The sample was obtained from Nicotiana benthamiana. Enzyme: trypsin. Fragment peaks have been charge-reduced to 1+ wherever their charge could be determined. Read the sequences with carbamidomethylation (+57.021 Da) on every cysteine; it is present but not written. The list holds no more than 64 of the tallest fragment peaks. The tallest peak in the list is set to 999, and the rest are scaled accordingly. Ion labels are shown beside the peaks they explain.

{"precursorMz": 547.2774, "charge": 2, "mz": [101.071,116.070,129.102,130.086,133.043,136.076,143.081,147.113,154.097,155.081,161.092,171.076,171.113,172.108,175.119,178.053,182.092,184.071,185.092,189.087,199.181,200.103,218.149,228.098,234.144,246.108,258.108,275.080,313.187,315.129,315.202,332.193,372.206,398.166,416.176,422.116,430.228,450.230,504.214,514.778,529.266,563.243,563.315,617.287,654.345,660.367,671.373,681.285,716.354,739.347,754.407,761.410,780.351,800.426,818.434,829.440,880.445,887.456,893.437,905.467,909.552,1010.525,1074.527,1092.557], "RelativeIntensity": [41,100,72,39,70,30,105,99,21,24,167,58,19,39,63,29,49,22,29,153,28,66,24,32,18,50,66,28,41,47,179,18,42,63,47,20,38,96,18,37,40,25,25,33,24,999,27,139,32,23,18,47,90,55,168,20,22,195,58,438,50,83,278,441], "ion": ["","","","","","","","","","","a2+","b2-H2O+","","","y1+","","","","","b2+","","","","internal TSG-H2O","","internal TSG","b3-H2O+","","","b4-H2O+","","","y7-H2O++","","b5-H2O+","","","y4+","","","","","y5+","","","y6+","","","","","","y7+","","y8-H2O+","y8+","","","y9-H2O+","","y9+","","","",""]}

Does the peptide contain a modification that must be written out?
No, none to report.

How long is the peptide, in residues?
11 residues in total.

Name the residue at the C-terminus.
Arginine (R).

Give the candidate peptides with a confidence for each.
STSGTPISSTR
Chance of being right: 99%

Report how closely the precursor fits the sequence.
Theoretical m/z 547.2778; mass error -0.8 ppm.

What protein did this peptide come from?
Pathogenesis-related homeodomain protein (LOC104225214, A0A1U7W5G5, Nicotiana sylvestris), residues 78 to 88 (shared; other genes: 1).

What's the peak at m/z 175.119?
Ion: y1+. m/z: 175.119. Corresponds to the last residue (R), charge 1+.

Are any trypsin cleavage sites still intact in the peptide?
No missed cleavages.